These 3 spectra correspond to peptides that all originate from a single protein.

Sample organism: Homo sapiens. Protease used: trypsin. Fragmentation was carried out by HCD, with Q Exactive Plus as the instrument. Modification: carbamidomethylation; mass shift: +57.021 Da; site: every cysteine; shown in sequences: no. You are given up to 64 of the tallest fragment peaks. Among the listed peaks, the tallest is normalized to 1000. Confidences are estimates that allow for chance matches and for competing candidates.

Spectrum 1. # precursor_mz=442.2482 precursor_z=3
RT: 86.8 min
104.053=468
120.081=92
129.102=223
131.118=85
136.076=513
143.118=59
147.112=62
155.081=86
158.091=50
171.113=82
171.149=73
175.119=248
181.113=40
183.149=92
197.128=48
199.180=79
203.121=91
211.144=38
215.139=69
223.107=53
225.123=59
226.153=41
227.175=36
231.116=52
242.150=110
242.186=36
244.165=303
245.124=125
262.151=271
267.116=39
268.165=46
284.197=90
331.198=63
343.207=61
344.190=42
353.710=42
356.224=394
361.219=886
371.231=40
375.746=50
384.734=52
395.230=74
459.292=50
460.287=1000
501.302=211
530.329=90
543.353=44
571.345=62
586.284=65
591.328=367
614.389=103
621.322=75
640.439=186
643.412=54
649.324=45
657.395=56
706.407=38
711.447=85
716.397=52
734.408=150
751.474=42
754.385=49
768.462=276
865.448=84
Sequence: LKELSYMVVSR (98%)
Fragment matches:
104.053=468 [immonium M]
120.081=92 [none]
129.102=223 [none]
131.118=85 [none]
136.076=513 [immonium Y]
143.118=59 [none]
147.112=62 [none]
155.081=86 [none]
158.091=50 [y1-NH3]
171.113=82 [none]
171.149=73 [none]
175.119=248 [y1]
181.113=40 [y3++]
183.149=92 [none]
197.128=48 [none]
199.180=79 [none]
203.121=91 [int. MV-CO]
211.144=38 [none]
215.139=69 [none]
223.107=53 [none]
225.123=59 [none]
226.153=41 [none]
227.175=36 [none]
231.116=52 [int. MV]
242.150=110 [none]
242.186=36 [b2]
244.165=303 [none]
245.124=125 [y2-NH3]
262.151=271 [y2]
267.116=39 [none]
268.165=46 [none]
284.197=90 [none]
331.198=63 [none]
343.207=61 [y3-H2O]
344.190=42 [y3-NH3]
353.710=42 [none]
356.224=394 [none]
361.219=886 [y3]
371.231=40 [b3]
375.746=50 [none]
384.734=52 [none]
395.230=74 [none]
459.292=50 [none]
460.287=1000 [y4]
501.302=211 [none]
530.329=90 [none]
543.353=44 [a5]
571.345=62 [b5]
586.284=65 [none]
591.328=367 [y5]
614.389=103 [none]
621.322=75 [none]
640.439=186 [none]
643.412=54 [none]
649.324=45 [none]
657.395=56 [none]
706.407=38 [none]
711.447=85 [none]
716.397=52 [b6-H2O]
734.408=150 [b6]
751.474=42 [none]
754.385=49 [y6]
768.462=276 [none]
865.448=84 [b7]

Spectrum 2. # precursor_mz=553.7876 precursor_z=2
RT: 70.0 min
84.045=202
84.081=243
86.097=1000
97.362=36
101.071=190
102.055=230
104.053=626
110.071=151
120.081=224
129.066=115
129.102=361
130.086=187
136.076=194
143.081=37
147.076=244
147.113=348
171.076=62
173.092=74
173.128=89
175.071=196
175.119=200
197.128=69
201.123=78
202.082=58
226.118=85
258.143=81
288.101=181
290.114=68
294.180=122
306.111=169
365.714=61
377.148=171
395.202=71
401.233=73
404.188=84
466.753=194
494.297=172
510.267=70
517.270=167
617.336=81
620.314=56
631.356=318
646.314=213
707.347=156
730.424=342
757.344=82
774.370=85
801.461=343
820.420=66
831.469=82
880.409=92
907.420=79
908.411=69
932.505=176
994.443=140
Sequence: SSMAVHSLFK (99%)
Fragment matches:
84.045=202 [none]
84.081=243 [immonium K-NH3]
86.097=1000 [immonium L/I]
97.362=36 [none]
101.071=190 [none]
102.055=230 [none]
104.053=626 [immonium M]
110.071=151 [immonium H]
120.081=224 [immonium F]
129.066=115 [none]
129.102=361 [y1-H2O]
130.086=187 [y1-NH3]
136.076=194 [none]
143.081=37 [none]
147.076=244 [a2]
147.113=348 [y1]
171.076=62 [none]
173.092=74 [none]
173.128=89 [int. SL-CO]
175.071=196 [b2]
175.119=200 [none]
197.128=69 [none]
201.123=78 [int. SL]
202.082=58 [none]
226.118=85 [none]
258.143=81 [none]
288.101=181 [b3-H2O]
290.114=68 [int. SMA]
294.180=122 [y2]
306.111=169 [b3]
365.714=61 [y6++]
377.148=171 [b4]
395.202=71 [int. AVHS]
401.233=73 [y7++]
404.188=84 [none]
466.753=194 [y8++]
494.297=172 [y4]
510.267=70 [y9++]
517.270=167 [none]
617.336=81 [none]
620.314=56 [none]
631.356=318 [y5]
646.314=213 [none]
707.347=156 [none]
730.424=342 [y6]
757.344=82 [none]
774.370=85 [none]
801.461=343 [y7]
820.420=66 [none]
831.469=82 [none]
880.409=92 [none]
907.420=79 [none]
908.411=69 [none]
932.505=176 [y8]
994.443=140 [none]

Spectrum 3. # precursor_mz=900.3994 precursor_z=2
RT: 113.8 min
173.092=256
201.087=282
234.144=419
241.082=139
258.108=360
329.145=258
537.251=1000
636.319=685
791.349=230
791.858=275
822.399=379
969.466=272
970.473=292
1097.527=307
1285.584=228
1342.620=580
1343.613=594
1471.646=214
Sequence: AEQEGGMQFWVSSESK (99%)
Fragment matches:
173.092=256 [a2]
201.087=282 [b2]
234.144=419 [y2]
241.082=139 [none]
258.108=360 [int. EQ]
329.145=258 [b3]
537.251=1000 [y5]
636.319=685 [y6]
791.349=230 [y14-H2O++]
791.858=275 [none]
822.399=379 [y7]
969.466=272 [y8]
970.473=292 [y8 isotope]
1097.527=307 [y9]
1285.584=228 [y11]
1342.620=580 [none]
1343.613=594 [none]
1471.646=214 [y13]

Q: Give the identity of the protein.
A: CD109 antigen (CD109, Q6YHK3).

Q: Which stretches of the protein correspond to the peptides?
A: SSMAVHSLFK (452-461), LKELSYMVVSR (493-503), AEQEGGMQFWVSSESK (1115-1130).

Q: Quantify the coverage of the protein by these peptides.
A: 37 out of 1445 residues (3%).